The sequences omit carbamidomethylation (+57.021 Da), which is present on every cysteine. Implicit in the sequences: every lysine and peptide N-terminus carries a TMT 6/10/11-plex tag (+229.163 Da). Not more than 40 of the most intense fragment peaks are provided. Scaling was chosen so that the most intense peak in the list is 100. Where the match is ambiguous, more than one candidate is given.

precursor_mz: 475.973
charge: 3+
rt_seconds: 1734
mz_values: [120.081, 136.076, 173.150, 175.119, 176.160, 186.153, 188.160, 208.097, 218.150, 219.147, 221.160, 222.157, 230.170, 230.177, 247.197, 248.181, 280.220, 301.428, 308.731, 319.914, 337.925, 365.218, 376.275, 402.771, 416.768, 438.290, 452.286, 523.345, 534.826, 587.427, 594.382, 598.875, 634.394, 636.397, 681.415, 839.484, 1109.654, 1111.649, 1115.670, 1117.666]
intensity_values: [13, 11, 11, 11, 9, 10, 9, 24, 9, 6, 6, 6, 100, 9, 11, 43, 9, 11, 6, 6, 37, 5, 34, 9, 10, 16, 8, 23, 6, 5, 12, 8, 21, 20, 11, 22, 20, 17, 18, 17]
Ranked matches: {"KGTSAFK": "99%"}
Molecular formula: C57[13C]12H115N12[15N]3O16
Explained intensity: 37%
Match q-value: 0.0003
Species: Mus musculus
Precursor neutral mass: 1424.897 Da
Residues whose order the peaks leave open: G2-T3
Fragment assignments: 230.170 tag ion; 376.275 y1; 523.345 y2; 839.484 y6; 120.081 immonium F; 594.382 y3; 681.415 y4; 416.768 b4^2; 452.286 b5^2; 587.427 b1

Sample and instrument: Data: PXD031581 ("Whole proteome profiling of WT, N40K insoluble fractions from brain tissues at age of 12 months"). Sample source (organism): Mus musculus. The sample: run type: fraction series; material: hippocampus; time: 12 months of age; extract: RIPA-insoluble fraction (8 M urea, 2% SDS); tmt mix: wild type and N40K transgenic; fraction: 32. Proteolytic enzyme: trypsin. The instrument was Q Exactive HF, and the fragmentation method was HCD.